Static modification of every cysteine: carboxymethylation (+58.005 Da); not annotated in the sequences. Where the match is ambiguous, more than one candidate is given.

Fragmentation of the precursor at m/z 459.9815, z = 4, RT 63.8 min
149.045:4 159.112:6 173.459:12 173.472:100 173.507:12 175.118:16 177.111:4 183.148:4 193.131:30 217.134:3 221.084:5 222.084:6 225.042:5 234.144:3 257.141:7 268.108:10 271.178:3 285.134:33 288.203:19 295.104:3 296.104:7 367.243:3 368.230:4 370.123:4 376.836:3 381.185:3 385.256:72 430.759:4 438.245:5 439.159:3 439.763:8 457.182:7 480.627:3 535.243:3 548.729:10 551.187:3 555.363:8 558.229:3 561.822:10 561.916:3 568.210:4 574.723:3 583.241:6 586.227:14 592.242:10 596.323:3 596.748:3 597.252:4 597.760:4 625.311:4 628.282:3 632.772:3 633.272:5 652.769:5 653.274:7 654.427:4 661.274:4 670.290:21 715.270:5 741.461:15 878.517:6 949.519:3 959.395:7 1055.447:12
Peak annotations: 385.256 is y3; 285.134 is b2; 193.131 is y3 2+; 670.290 is b12 2+; 288.203 is y2; 175.118 is y1; 741.461 is y7; 586.227 is b5; 592.242 is b10 2+; 561.822 is y10 2+; 548.729 is b9 2+; 555.363 is y5; 439.763 is y8 2+; 457.182 is b4; 959.395 is b8; 257.141 is a2; 583.241 is b10-H2O 2+; 878.517 is y8; 715.270 is b6; 625.311 is int PFHSVG; 661.274 is b12-H2O 2+; 654.427 is y6; 368.230 is y3-NH3; 568.210 is b5-H2O; 430.759 is y8-H2O 2+; 381.185 is int HSVG; 367.243 is y3-H2O; 632.772 is b11-H2O 2+; 558.229 is a5; 439.159 is int HGDE; 271.178 is y2-NH3
Peptide matches:
1. FHGDEEPFHSVGLPIR (prob. 99%)
Monoisotopic mass: 1835.8955 Da | Error: +0.8 ppm | Explained intensity: 57% | Measured neutral mass: 1835.897 Da | Order taken from the database: F1-H2, G3-D4, P7-F8

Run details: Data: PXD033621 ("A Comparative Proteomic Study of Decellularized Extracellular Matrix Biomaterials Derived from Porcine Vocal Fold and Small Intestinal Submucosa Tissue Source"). Species of origin: Sus scrofa. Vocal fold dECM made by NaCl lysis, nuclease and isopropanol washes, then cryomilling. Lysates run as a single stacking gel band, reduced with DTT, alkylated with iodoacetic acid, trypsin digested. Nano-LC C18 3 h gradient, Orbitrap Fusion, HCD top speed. Sample conditions: material: vocal fold; treatment: native (not decellularized). enzyme=trypsin. MS instrument: Orbitrap Fusion.